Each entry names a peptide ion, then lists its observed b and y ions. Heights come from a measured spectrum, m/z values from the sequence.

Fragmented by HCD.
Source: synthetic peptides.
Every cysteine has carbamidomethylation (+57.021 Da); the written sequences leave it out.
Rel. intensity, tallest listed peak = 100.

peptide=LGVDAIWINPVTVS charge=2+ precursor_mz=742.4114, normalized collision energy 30
106.050(5%) (y1)
171.113(8%) (b2)
205.118(68%) (y2)
270.181(7%) (b3)
306.166(21%) (y3)
385.208(22%) (b4)
456.245(66%) (b5)
502.287(46%) (y5)
569.329(67%) (b6)
616.330(20%) (y6)
755.409(65%) (b7)
868.493(50%) (b8)
915.493(6%) (y8)
982.536(100%) (b9)
1079.588(5%) (b10)
1178.657(9%) (b11)
1279.704(5%) (b12)

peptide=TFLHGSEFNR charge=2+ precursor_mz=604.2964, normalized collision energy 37
175.119(15%) (y1)
249.123(28%) (b2)
423.696(57%) (y7++)
436.230(11%) (y3)
480.238(5%) (y8++)
553.773(1%) (y9++)
565.273(4%) (y4)
652.305(15%) (y5)
709.326(100%) (y6)
846.385(52%) (y7)
959.469(18%) (y8)

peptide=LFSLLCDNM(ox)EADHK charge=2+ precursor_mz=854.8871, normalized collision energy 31
147.113(12%) (y1)
261.160(67%) (b2)
284.172(56%) (y2)
348.192(93%) (b3)
399.199(18%) (y3)
461.276(26%) (b4)
470.236(18%) (y4)
568.211(16%) (y9++)
599.278(12%) (y5)
624.753(26%) (y10++)
681.295(4%) (y11++)
724.811(20%) (y12++)
746.314(5%) (y6)
860.357(29%) (y7)
975.384(44%) (y8)
1135.414(100%) (y9)
1248.498(60%) (y10)

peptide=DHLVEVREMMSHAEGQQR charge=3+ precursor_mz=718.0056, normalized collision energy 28
175.119(14%) (y1)
253.093(93%) (b2)
366.177(43%) (b3)
413.202(14%) (y7++)
456.718(7%) (y8++)
465.246(7%) (b4)
488.258(14%) (y4)
617.300(21%) (y5)
688.337(29%) (y6)
732.840(14%) (b12++)
768.358(7%) (b13++)
779.864(29%) (y13++)
844.386(36%) (y14++)
893.920(100%) (y15++)
912.428(14%) (y8)
950.462(100%) (y16++)

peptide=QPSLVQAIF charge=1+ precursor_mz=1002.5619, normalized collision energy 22
426.235(8%) (b4)
478.266(14%) (y4)
525.303(31%) (b5)
653.362(24%) (b6)
724.399(48%) (b7)
837.483(100%) (b8)
874.503(5%) (y8)

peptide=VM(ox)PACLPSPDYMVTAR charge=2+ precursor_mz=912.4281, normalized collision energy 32
175.119(4%) (y1)
247.111(12%) (b2)
347.204(2%) (y3)
415.201(5%) (b4)
568.774(2%) (y10++)
575.232(3%) (b5)
625.316(1%) (y11++)
740.376(15%) (y6)
789.376(6%) (y14++)
952.456(10%) (y8)
1039.488(5%) (y9)
1136.541(100%) (y10)
1249.625(12%) (y11)
1409.655(12%) (y12)
1480.692(1%) (y13)
1577.745(21%) (y14)

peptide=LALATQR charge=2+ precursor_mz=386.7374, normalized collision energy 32
175.119(17%) (y1)
185.128(40%) (b2)
298.213(3%) (b3)
303.178(4%) (y2)
404.225(27%) (y3)
475.262(70%) (y4)
588.346(100%) (y5)
659.383(60%) (y6)

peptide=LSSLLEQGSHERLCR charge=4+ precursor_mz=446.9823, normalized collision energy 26
175.119(1%) (y1)
201.123(32%) (b2)
288.155(8%) (b3)
367.192(1%) (y5++)
401.239(5%) (b4)
424.535(2%) (y10+++)
435.722(3%) (y6++)
446.565(1%) (b12+++)
462.230(22%) (y11+++)
479.238(4%) (y7++)
499.925(14%) (y12+++)
507.749(41%) (y8++)
514.324(1%) (b5)
528.935(18%) (y13+++)
557.946(24%) (y14+++)
571.778(57%) (y9++)
604.335(1%) (y4)
636.299(100%) (y10++)
692.841(97%) (y11++)
749.383(14%) (y12++)
792.899(2%) (y13++)

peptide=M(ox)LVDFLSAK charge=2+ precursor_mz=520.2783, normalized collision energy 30
147.113(14%) (y1)
218.150(11%) (y2)
261.127(32%) (b2)
305.182(29%) (y3)
360.195(25%) (b3)
390.219(2%) (y7++)
418.266(14%) (y4)
475.222(3%) (b4)
565.334(22%) (y5)
680.361(68%) (y6)
779.430(100%) (y7)
892.514(17%) (y8)

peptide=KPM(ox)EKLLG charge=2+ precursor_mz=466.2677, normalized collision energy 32
189.123(100%) (y2)
226.155(16%) (b2)
302.207(5%) (y3)
315.668(3%) (b5++)
372.210(56%) (b6++)
373.190(6%) (b3)
402.220(61%) (y7++)
428.752(53%) (b7++)
430.302(8%) (y4)
502.233(43%) (b4)
559.345(10%) (y5)
630.328(56%) (b5)
706.380(11%) (y6)
743.412(74%) (b6)
803.433(45%) (y7)

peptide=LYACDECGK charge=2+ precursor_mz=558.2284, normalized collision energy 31
147.113(1%) (y1)
204.134(3%) (y2)
277.155(24%) (b2)
348.192(3%) (b3)
364.165(10%) (y3)
384.636(5%) (y6++)
420.155(4%) (y7++)
493.208(7%) (y4)
501.686(7%) (y8++)
608.234(13%) (y5)
768.265(27%) (y6)
839.302(100%) (y7)
1002.366(22%) (y8)

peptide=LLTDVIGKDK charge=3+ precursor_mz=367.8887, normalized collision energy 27
147.113(9%) (y1)
224.132(2%) (y4++)
227.175(23%) (b2)
262.140(25%) (y2)
280.674(5%) (y5++)
328.223(1%) (b3)
330.208(11%) (y6++)
387.721(12%) (y7++)
390.235(9%) (y3)
438.245(63%) (y8++)
443.250(15%) (b4)
447.256(100%) (y4)
494.787(19%) (y9++)
542.318(7%) (b5)
560.340(72%) (y5)
659.409(36%) (y6)
774.436(33%) (y7)
875.483(13%) (y8)